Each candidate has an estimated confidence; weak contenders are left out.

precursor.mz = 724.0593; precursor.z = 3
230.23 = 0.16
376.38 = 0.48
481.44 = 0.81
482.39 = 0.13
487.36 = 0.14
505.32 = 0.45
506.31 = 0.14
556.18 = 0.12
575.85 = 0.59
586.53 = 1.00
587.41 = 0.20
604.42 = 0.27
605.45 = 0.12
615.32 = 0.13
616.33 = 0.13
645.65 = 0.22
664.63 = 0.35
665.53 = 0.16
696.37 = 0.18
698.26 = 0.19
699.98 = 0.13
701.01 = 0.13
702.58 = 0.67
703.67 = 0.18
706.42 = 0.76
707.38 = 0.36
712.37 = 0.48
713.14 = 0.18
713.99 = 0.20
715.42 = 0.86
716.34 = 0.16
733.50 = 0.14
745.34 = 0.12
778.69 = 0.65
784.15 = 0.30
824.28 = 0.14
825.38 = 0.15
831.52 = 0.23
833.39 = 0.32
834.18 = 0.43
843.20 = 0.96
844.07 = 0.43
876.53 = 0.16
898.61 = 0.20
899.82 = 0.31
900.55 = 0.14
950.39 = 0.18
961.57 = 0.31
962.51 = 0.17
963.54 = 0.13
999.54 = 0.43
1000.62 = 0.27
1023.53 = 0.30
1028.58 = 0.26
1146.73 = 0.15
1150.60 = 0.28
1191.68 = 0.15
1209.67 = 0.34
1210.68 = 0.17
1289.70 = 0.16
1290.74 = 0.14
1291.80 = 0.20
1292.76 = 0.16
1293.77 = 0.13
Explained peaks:
  376.38 y1
  505.32 y2
  604.42 y3
  733.50 y4
  961.57 y6
  481.44 y6 2+
  586.53 y8 2+
  664.63 y9 2+
  778.69 y11 2+
  843.20 y12 2+
  899.82 y13 2+
  950.39 y14 2+
  615.32 b6
  999.54 b9
  1209.67 b11
  784.15 b14 2+
  833.39 b15 2+
  487.36 y2-H2O
  715.42 y4-H2O
  696.37 b7-H2O
  825.38 b8-H2O
  1191.68 b11-H2O
  1289.70 b12-NH3
  506.31 y2 isotope
  716.34 y4-H2O isotope
  962.51 y6 isotope
  1000.62 b9 isotope
  1210.68 b11 isotope
  1290.74 b12-NH3 isotope
Possible sequences:
1) EAATLEVERPLPMEVEK[+229.1629]	very high
Calculated mass: 2169.1554 Da
Explained intensity: 54%
Cleavages seen: 11 of 16
Protein match: Hepatoma-derived growth factor (HDGF, P51858)
Protein positions: 181-197

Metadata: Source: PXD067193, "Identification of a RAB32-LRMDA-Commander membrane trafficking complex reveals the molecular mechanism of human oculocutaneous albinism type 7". The sample analysed here came from Homo sapiens. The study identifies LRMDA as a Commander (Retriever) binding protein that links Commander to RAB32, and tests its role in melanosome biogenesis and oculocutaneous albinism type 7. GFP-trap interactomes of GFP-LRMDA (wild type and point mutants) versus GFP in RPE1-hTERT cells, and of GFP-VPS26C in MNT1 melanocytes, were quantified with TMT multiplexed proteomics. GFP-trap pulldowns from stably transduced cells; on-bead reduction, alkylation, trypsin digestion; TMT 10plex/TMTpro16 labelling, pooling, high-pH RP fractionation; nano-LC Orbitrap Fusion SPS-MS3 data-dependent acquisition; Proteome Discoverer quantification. Conditions of this sample: material: GFP-trap pulldown from cultured cells; treatment: GFP-trap pull-down; method: TMT 10plex, high-pH fractionated, SPS-MS3, Proteome Discoverer result file. Proteolysis: trypsin. Fragmentation by CID. Fragment tolerance: 0.5 m/z.